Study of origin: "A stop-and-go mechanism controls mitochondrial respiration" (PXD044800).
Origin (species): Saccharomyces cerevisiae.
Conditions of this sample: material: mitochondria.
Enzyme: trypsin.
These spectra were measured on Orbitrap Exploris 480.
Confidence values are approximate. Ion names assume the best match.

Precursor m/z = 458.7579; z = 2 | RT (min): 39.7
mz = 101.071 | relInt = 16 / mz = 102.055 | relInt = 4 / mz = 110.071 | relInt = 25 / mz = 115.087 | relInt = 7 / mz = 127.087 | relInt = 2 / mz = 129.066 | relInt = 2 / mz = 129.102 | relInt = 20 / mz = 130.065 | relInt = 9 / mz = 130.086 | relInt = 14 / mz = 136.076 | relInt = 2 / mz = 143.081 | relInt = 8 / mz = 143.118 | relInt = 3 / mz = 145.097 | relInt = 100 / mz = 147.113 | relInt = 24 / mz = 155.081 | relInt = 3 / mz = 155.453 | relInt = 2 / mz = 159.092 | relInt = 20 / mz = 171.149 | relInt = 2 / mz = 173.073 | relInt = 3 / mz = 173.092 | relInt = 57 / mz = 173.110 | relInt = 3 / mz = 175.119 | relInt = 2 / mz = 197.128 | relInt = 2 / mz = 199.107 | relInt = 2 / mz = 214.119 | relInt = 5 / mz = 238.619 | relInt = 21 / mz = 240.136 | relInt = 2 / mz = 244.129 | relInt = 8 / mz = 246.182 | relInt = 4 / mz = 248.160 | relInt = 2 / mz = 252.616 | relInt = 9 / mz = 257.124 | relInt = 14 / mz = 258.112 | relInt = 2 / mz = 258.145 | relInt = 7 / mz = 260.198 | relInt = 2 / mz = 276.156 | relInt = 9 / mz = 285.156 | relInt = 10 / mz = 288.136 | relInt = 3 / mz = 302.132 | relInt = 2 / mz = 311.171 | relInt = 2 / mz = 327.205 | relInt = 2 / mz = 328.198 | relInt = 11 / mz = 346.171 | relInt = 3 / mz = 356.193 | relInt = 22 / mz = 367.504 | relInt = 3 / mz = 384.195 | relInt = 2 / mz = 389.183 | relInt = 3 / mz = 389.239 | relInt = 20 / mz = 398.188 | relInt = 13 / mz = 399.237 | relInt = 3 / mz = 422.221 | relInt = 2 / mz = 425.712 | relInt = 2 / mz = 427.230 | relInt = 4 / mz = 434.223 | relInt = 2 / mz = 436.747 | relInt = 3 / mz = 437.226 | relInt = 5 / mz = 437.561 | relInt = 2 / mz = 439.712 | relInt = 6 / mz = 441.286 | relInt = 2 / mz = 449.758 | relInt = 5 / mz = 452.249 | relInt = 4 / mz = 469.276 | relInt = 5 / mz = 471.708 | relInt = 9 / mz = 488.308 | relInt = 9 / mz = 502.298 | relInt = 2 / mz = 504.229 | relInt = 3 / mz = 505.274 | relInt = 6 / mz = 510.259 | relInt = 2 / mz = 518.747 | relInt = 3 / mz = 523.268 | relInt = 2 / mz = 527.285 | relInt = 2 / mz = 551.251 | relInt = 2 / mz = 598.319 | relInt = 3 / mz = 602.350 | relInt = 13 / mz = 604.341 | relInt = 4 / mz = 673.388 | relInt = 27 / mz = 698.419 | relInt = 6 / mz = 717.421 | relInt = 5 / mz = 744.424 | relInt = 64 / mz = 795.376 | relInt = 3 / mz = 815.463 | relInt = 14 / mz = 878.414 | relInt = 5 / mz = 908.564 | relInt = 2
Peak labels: 147.113 (y1), 276.156 (y2), 389.239 (y3), 488.308 (y4), 602.350 (y5), 673.388 (y6), 744.424 (y7), 815.463 (y8), 173.092 (b2), 244.129 (b3), 129.102 (y1-H2O), 130.086 (y1-NH3), 258.145 (y2-H2O), 155.081 (b2-H2O), 145.097 (a2), 449.758 (parent-H2O²⁺), 115.087 (AA-CO internal), 143.081 (AA internal), 214.119 (NV internal), 257.124 (AAN internal), 285.156 (ANV internal), 327.205 (NVI internal), 356.193 (AANV internal), 102.055 (E immonium)
Suggested sequence: TAAANVIEK (prob. 0.99)
Mods: none; Monoisotopic mass: 915.5025 Da; Precursor error: -1.4 ppm; Protein: Citrate/oxoglutarate carrier protein (YHM2, Q04013); Position in protein: 7-15; Taxon: Saccharomyces cerevisiae; Measured neutral mass: 915.501 Da; Cleavage: one end was not made by the enzyme; Order not fixed by the main ion series: none